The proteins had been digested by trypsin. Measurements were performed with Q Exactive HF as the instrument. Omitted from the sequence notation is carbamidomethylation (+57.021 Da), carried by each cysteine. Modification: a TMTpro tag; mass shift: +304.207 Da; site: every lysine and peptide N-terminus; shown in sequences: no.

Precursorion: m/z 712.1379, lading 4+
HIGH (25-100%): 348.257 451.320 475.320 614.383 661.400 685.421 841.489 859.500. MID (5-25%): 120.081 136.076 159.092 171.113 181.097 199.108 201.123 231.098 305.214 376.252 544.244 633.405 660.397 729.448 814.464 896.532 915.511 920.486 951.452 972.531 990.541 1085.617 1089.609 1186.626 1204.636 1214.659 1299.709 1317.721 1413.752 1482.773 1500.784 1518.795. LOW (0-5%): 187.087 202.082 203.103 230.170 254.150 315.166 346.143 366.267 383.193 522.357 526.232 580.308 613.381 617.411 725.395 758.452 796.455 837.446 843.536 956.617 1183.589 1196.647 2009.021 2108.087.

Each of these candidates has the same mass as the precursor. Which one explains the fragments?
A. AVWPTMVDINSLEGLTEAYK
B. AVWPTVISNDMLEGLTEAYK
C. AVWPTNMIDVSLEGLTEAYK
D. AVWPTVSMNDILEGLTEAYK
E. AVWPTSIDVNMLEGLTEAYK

The answer is A. b and y ion matches: 17 for A, 13 for B, 13 for C, 13 for D and 13 for E.

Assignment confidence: 0.99
Peak assignments:
  661.40 b3
  614.38 y2
  451.32 y1
  475.32 b2
  685.42 y3
  841.49 b5-H2O
  859.50 b5
  348.26 a1
  915.51 y5
  814.46 y4
  136.08 imm. Y
  1186.63 b8-H2O
  1204.64 b8
  1500.78 b11-H2O
  990.54 b6
  159.09 imm. W
  376.25 b1
  972.53 b6-H2O
  1089.61 b7
  544.24 internal PTMVD
  633.41 a3
  1085.62 y7
  181.10 internal PT-H2O
  1518.80 b11
  231.10 internal TE
  199.11 internal PT
  171.11 internal GL
  1299.71 b9-H2O
  1214.66 y8
  1317.72 b9
  305.21 cleaved tag
  1413.75 b10-H2O
  201.12 internal SL
  1196.65 y8-H2O
  203.10 internal TE-CO
  202.08 internal NS
  346.14 internal MVD
  796.46 y4-H2O
  315.17 internal INS
  758.45 b4